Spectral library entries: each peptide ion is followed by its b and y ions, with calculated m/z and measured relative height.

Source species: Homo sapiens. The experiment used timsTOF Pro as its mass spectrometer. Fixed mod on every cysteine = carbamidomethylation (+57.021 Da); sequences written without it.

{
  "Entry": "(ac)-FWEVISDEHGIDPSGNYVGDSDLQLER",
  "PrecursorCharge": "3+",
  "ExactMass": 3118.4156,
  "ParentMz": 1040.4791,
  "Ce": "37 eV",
  "msms": {"304.162": [29, "y2"], "376.166": [35, "b2"], "417.246": [31, "y3"], "505.208": [100, "b3"], "545.304": [36, "y4"], "566.286": [36, "y10(2+)"], "604.277": [63, "b4"], "647.817": [25, "y11(2+)"], "658.388": [25, "y5"], "717.361": [41, "b5"], "733.350": [30, "y13(2+)"], "773.415": [20, "y6"], "804.393": [16, "b6"], "825.392": [31, "y15(2+)"], "856.384": [41, "b15(2+)"], "860.447": [11, "y7"], "882.905": [25, "y16(2+)"], "913.405": [4, "b16(2+)"], "919.420": [17, "b7"], "967.958": [18, "y18(2+)"], "975.474": [28, "y8"], "994.937": [61, "b17(2+)"], "1032.496": [56, "y9"], "1036.488": [19, "y19(2+)"], "1044.471": [34, "b18(2+)"], "1072.982": [17, "b19(2+)"], "1101.009": [28, "y20(2+)"], "1130.495": [23, "b20(2+)"], "1131.564": [23, "y10"], "1158.522": [30, "y21(2+)"], "1185.521": [24, "b9"], "1202.038": [44, "y22(2+)"], "1231.525": [8, "b22(2+)"], "1242.543": [5, "b10"], "1258.580": [22, "y23(2+)"], "1294.627": [9, "y11"], "1308.115": [27, "y24(2+)"], "1355.627": [14, "b11"], "1372.636": [14, "y25(2+)"], "1465.676": [5, "y26(2+)"], "1470.654": [10, "b12"], "1649.777": [9, "y15"]}
}

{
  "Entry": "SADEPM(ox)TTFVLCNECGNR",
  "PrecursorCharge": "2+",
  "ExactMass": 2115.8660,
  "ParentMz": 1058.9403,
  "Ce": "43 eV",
  "msms": {"289.162": [89, "y2"], "403.146": [26, "b4"], "500.199": [52, "b5"], "506.214": [64, "y4"], "635.257": [72, "y5"], "647.234": [59, "b6"], "748.282": [31, "b7"], "749.299": [100, "y6"], "849.329": [64, "b8"], "909.330": [100, "y7"], "996.398": [51, "b9"], "1022.414": [56, "y8"], "1095.466": [12, "b10"], "1121.483": [79, "y9"], "1208.550": [27, "b11"], "1268.551": [54, "y10"], "1368.581": [84, "b12"], "1369.599": [41, "y11"], "1470.646": [28, "y12"], "1611.667": [41, "b14"], "1617.682": [19, "y13"]}
}

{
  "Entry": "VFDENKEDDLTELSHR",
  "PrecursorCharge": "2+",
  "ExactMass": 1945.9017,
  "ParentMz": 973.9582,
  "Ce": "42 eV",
  "msms": {"399.210": [100, "y3"], "512.294": [65, "y4"], "605.257": [22, "b5"], "733.352": [31, "b6"], "742.384": [36, "y6"], "862.394": [32, "b7"], "970.495": [41, "y8"], "977.421": [55, "b8"], "1214.565": [39, "y10"], "1456.703": [18, "y12"]}
}

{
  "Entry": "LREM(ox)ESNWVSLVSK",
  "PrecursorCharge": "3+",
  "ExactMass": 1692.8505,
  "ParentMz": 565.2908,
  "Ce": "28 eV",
  "msms": {"234.145": [38, "y2"], "333.213": [40, "y3"], "399.235": [12, "b3"], "409.742": [49, "y7(2+)"], "438.698": [65, "b7(2+)"], "446.297": [46, "y4"], "531.737": [7, "b8(2+)"], "533.329": [87, "y5"], "546.270": [20, "b4"], "624.788": [28, "b10(2+)"], "632.398": [100, "y6"], "675.313": [6, "b5"], "712.840": [61, "y12(2+)"], "762.345": [20, "b6"], "818.477": [17, "y7"], "876.388": [25, "b7"], "932.520": [43, "y8"], "1062.467": [14, "b8"]}
}

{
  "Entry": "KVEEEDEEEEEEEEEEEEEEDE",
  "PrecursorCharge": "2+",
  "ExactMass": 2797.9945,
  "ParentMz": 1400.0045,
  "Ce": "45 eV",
  "msms": {"263.087": [24, "y2"], "486.256": [33, "b4"], "521.173": [25, "y4"], "615.298": [32, "b5"], "650.215": [44, "y5"], "730.325": [34, "b6"], "779.258": [40, "y6"], "859.368": [100, "b7"], "908.300": [7, "y7"], "988.411": [14, "b8"], "1037.343": [16, "y8"], "1117.453": [14, "b9"], "1166.385": [28, "y9"], "1246.496": [22, "b10"], "1504.581": [25, "b12"], "1553.513": [29, "y12"]}
}

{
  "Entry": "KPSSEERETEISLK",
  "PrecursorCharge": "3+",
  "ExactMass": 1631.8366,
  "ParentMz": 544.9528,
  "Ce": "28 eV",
  "msms": {"260.197": [52, "y2"], "295.181": [55, "y5(2+)"], "347.229": [73, "y3"], "460.313": [30, "y4"], "529.262": [75, "b5"], "552.798": [90, "y9(2+)"], "587.273": [88, "b10(2+)"], "643.815": [57, "b11(2+)"], "660.836": [67, "y11(2+)"], "687.331": [79, "b12(2+)"], "690.403": [80, "y6"], "704.352": [55, "y12(2+)"], "743.873": [95, "b13(2+)"], "752.878": [100, "y13(2+)"]}
}

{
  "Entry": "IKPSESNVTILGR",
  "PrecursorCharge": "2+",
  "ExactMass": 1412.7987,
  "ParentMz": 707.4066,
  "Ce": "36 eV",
  "msms": {"232.140": [8, "y2"], "242.186": [62, "b2"], "339.239": [58, "b3"], "345.224": [38, "y3"], "458.309": [28, "y4"], "555.314": [66, "b5"], "559.356": [49, "y5"], "658.425": [58, "y6"], "756.389": [33, "b7"], "772.468": [44, "y7"], "855.457": [33, "b8"], "859.500": [25, "y8"], "956.505": [41, "b9"], "988.542": [8, "y9"], "1069.589": [32, "b10"], "1075.574": [20, "y10"], "1172.627": [100, "y11"]}
}

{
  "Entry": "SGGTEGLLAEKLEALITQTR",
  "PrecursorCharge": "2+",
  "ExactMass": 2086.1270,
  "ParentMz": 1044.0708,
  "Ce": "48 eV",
  "msms": {"276.167": [41, "y2"], "404.225": [39, "y3"], "489.194": [60, "b6"], "505.273": [33, "y4"], "602.278": [66, "b7"], "618.357": [42, "y5"], "715.362": [34, "b8"], "731.441": [8, "y6"], "786.399": [15, "b9"], "802.478": [8, "y7"], "915.442": [16, "b10"], "931.521": [31, "y8"], "1043.537": [18, "b11"], "1044.605": [100, "y9"], "1156.621": [17, "b12"], "1172.700": [29, "y10"], "1285.663": [14, "b13"], "1301.742": [7, "y11"], "1372.779": [33, "y12"], "1485.864": [16, "y13"]}
}

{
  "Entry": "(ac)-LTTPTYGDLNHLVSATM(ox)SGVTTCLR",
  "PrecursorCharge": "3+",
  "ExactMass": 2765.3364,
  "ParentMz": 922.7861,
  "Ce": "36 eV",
  "msms": {"257.150": [15, "b2"], "288.203": [38, "y2"], "358.197": [41, "b3"], "549.281": [27, "y4"], "556.298": [17, "b5"], "571.271": [47, "y10(2+)"], "606.789": [64, "y11(2+)"], "650.305": [32, "y12(2+)"], "650.329": [49, "y5"], "684.843": [38, "b12(2+)"], "734.378": [35, "b13(2+)"], "749.397": [15, "y6"], "777.894": [40, "b14(2+)"], "806.419": [31, "y7"], "824.911": [13, "y15(2+)"], "881.932": [31, "y16(2+)"], "891.409": [6, "b8"], "893.451": [21, "y8"], "937.454": [30, "b17(2+)"], "938.474": [68, "y17(2+)"], "980.970": [30, "b18(2+)"], "1024.499": [68, "y19(2+)"], "1040.486": [30, "y9"], "1106.030": [15, "y20(2+)"], "1109.538": [40, "b21(2+)"], "1156.554": [34, "y21(2+)"], "1160.062": [21, "b22(2+)"], "1205.080": [100, "y22(2+)"], "1212.571": [30, "y11"], "1255.595": [47, "b11"], "1255.604": [17, "y23(2+)"], "1299.603": [15, "y12"], "1398.672": [16, "y13"]}
}

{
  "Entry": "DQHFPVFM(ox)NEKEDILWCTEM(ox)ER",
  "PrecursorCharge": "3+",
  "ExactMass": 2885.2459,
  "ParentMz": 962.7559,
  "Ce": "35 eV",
  "msms": {"381.152": [100, "b3"], "451.197": [36, "y3"], "528.220": [65, "b4"], "724.341": [57, "b6"], "817.351": [85, "b13(2+)"], "841.318": [35, "y6"], "1023.475": [100, "b16(2+)"], "1027.397": [41, "y7"], "1103.490": [83, "b17(2+)"], "1180.024": [85, "y18(2+)"], "1253.565": [61, "y9"], "1368.592": [42, "y10"]}
}

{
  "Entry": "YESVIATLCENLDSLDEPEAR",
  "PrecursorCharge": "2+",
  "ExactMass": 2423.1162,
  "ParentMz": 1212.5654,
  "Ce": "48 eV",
  "msms": {"293.113": [31, "b2"], "375.199": [28, "y3"], "380.145": [12, "b3"], "472.251": [100, "y4"], "479.214": [31, "b4"], "592.298": [25, "b5"], "601.294": [21, "y5"], "663.335": [29, "b6"], "716.321": [22, "y6"], "764.383": [17, "b7"], "829.405": [26, "y7"], "877.467": [16, "b8"], "916.437": [29, "y8"], "1031.464": [22, "y9"], "1037.497": [36, "b9"], "1166.540": [6, "b10"], "1258.591": [26, "y11"], "1387.634": [6, "y12"], "1547.664": [13, "y13"]}
}